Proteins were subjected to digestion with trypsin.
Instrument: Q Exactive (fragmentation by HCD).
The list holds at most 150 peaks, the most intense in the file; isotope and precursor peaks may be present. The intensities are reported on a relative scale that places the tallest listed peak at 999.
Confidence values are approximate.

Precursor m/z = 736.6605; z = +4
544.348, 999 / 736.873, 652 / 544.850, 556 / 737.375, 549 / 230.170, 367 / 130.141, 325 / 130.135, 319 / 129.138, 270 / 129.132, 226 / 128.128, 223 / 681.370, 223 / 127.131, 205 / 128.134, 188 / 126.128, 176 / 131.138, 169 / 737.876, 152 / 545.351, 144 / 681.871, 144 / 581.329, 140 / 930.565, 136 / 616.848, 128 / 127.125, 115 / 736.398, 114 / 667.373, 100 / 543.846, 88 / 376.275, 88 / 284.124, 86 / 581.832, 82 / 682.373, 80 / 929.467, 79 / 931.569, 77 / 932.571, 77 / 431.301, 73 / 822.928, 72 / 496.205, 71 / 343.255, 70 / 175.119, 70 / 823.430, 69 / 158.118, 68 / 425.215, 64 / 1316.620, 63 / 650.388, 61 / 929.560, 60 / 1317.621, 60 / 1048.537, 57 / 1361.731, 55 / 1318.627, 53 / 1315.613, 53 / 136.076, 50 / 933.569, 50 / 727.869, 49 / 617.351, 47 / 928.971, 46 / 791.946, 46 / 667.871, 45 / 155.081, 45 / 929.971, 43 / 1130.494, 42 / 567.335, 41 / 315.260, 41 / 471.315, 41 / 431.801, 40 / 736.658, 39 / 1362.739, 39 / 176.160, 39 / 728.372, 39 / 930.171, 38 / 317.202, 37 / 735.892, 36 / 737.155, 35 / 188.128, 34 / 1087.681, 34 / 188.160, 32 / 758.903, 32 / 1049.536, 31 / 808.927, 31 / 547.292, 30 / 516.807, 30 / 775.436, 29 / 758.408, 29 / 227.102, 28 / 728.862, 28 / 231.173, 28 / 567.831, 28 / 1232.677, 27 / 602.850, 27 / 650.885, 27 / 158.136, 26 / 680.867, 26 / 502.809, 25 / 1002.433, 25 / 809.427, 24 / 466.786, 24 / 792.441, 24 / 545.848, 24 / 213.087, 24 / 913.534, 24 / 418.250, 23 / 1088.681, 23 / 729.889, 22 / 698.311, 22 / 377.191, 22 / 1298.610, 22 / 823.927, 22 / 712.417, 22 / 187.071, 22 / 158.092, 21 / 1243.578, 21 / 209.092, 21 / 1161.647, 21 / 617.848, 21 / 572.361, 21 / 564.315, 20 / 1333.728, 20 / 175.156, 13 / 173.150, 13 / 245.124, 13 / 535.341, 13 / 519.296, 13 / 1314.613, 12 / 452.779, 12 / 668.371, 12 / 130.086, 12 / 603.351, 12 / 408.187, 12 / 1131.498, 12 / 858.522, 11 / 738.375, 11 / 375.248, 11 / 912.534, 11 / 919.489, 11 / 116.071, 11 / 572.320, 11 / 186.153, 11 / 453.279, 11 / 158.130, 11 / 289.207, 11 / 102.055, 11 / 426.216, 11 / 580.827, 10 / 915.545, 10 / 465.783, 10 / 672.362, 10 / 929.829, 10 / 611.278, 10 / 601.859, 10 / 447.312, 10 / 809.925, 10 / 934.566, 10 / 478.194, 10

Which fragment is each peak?
* 376.28 = y1
* 431.30 = y3++
* 1087.68 = y5
* 544.35 = y5++
* 601.86 = y6++
* 650.39 = y7++
* 791.95 = y10++
* 317.20 = b1
* 418.25 = b2
* 547.29 = b3
* 452.78 = b4++
* 516.81 = b5++
* 1161.65 = b6
* 581.33 = b6++
* 616.85 = b7++
* 1361.73 = b8
* 681.37 = b8++
* 729.89 = b9++
* 758.41 = b10++
* 822.93 = b11++
* 928.97 = b13++
* 535.34 = y5-H2O++
* 572.32 = b6-H2O++
* 672.36 = b8-H2O++
* 289.21 = a1
* 519.30 = a3
* 1333.73 = a8
* 736.66 = p++++
* 155.08 = internal PG
* 187.07 = internal GE
* 209.09 = internal EP-H2O
* 213.09 = internal PD
* 227.10 = internal EP
* 284.12 = internal EPG
* 496.21 = internal PGEPD
* 712.42 = internal PEQK(tmt)
* 102.06 = Imm-E
* 230.17 = whole tag
* 126.13 = reporter ion
* 127.13 = reporter ion
* 127.13 = reporter ion
* 128.13 = reporter ion
* 128.13 = reporter ion
* 129.13 = reporter ion
* 129.14 = reporter ion
* 130.14 = reporter ion
* 130.14 = reporter ion
* 131.14 = reporter ion
* 231.17 = whole tag isotope
* 431.80 = y3++ isotope
* 453.28 = b4++ isotope
* 544.85 = y5++ isotope
* 545.35 = y5++ 2nd isotope
* 545.85 = y5++ 3rd isotope
* 581.83 = b6++ isotope
* 617.35 = b7++ isotope
* 617.85 = b7++ 2nd isotope
* 650.89 = y7++ isotope
* 681.87 = b8++ isotope
* 682.37 = b8++ 2nd isotope
* 758.90 = b10++ isotope
* 792.44 = y10++ isotope
* 823.43 = b11++ isotope
* 823.93 = b11++ 2nd isotope
* 929.47 = b13++ isotope
* 929.97 = b13++ 2nd isotope
* 1088.68 = y5 isotope
* 1362.74 = b8 isotope

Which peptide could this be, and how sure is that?
(tmt)-STEK(tmt)QEAEPGEPDPEQK(tmt)K(tmt) - 0.99

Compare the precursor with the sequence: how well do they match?
m/z calculated: 736.6575. Resulting error: +4.1 ppm.

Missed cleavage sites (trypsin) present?
No cut occurred after K4 and K17, so the count is 2.

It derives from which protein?
Myosin phosphatase Rho-interacting protein (Mprip, P97434), residues 509 to 526 (other genes whose proteins hold it: 2).